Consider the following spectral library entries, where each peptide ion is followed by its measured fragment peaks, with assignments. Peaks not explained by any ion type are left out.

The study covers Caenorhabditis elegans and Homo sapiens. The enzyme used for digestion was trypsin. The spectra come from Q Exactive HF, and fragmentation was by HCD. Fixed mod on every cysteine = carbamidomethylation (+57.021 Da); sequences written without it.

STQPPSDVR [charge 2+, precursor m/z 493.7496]
70.066 20 imm(P)
72.081 5 imm(V)
74.061 4 imm(T)
84.045 15 imm(Q-NH3)
101.071 75 imm(Q)
112.087 2 imm(R-NH3)
157.097 3 int(PS-CO)
158.092 3 y1-NH3
161.092 13 a2
171.076 48 b2-H2O
175.119 12 y1
185.092 2 int(PS)
189.086 11 b2
274.187 77 y2
287.153 15 y5++
299.135 15 b3-H2O
300.117 3 b3-NH3
335.680 31 y6++
372.191 3 y3-NH3
389.213 3 y3
390.704 14 y7-H2O++
397.173 9 b4-NH3
476.242 6 y4
573.300 38 y5
652.345 3 y6-H2O
653.325 5 y6-NH3
670.353 100 y6
781.386 9 y7-NH3
798.406 4 y7
Posterior probability: 99%

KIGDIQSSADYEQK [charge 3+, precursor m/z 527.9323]
129.102 100 y1-H2O
130.087 32 y1-NH3
136.076 50 imm(Y)
141.102 7 b3-H2O++
147.113 57 y1
199.108 7 b4-NH3++
242.186 6 b2
257.160 17 y2-H2O
258.144 28 y2-NH3
275.171 20 y2
286.140 14 int(IGD)
386.201 17 y3-H2O
396.230 8 b4-H2O
397.208 8 b4-NH3
404.211 8 y3
408.140 7 int(DYE)
414.237 34 b4
567.278 25 y4
655.376 7 b6
682.308 23 y5
724.393 6 b7-H2O
753.345 18 y6
840.376 13 y7
927.404 14 y8
Posterior probability: 99%

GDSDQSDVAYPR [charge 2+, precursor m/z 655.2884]
101.071 29 imm(Q)
112.087 10 imm(R-NH3)
136.076 27 imm(Y)
145.061 18 a2
158.092 9 y1-NH3
173.056 47 b2
175.119 74 y1
242.077 12 b3-H2O
255.145 25 y2-NH3
260.087 11 b3
272.172 100 y2
313.116 9 int(SDQ-H2O)
331.124 9 int(SDQ)
357.105 25 b4-H2O
375.114 10 b4
435.233 49 y3
506.273 54 y4
605.342 54 y5
720.372 36 y6
807.401 90 y7
918.430 22 y8-NH3
935.459 29 y8
1050.483 11 y9
Posterior probability: 99%

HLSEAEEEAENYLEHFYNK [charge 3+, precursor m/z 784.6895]
223.155 84 a2
251.151 100 b2
261.156 56 y2
424.224 27 y3
463.198 27 b8++
467.228 26 b4
538.259 28 b5
667.308 43 b6
708.344 45 y5
796.347 75 b7
819.379 23 y6-H2O
837.397 35 y6
925.385 52 b8
950.462 39 y7
996.433 34 b9
1227.568 23 y9
Posterior probability: 99%